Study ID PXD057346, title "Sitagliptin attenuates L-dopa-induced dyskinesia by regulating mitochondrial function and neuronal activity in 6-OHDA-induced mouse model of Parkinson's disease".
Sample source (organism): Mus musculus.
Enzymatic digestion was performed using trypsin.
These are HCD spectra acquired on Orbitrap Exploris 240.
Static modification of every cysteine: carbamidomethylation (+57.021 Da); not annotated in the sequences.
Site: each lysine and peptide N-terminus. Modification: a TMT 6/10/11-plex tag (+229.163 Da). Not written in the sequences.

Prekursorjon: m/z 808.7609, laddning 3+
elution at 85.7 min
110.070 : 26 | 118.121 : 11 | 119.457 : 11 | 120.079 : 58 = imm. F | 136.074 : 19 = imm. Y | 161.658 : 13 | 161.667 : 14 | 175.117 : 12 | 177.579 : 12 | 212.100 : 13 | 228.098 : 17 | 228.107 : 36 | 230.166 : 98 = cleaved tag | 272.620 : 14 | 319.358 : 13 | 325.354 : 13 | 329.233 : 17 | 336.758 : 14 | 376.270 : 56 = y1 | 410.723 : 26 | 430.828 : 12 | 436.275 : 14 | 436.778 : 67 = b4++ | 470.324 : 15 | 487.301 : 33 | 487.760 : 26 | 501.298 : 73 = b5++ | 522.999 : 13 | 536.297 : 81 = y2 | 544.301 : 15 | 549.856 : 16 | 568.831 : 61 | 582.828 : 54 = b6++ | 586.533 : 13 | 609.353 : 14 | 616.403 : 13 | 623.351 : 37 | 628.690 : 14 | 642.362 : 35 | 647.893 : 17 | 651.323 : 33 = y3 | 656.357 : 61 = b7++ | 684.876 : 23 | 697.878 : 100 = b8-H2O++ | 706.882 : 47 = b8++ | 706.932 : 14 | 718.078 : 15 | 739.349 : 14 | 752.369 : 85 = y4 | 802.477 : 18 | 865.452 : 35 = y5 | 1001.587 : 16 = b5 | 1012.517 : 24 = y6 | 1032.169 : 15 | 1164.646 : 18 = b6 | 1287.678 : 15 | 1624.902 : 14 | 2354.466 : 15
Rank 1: KIGDEYFTFITDCK (secure)
Molecular formula: C103[13C]12H177N20[15N]3O31S
Intensity explained: 55%
Cleavages seen: 10 of 13
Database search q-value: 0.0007
Organism: Mus musculus
Precursor neutral mass: 2423.261 Da
Order not fixed by the main ion series: K1-D4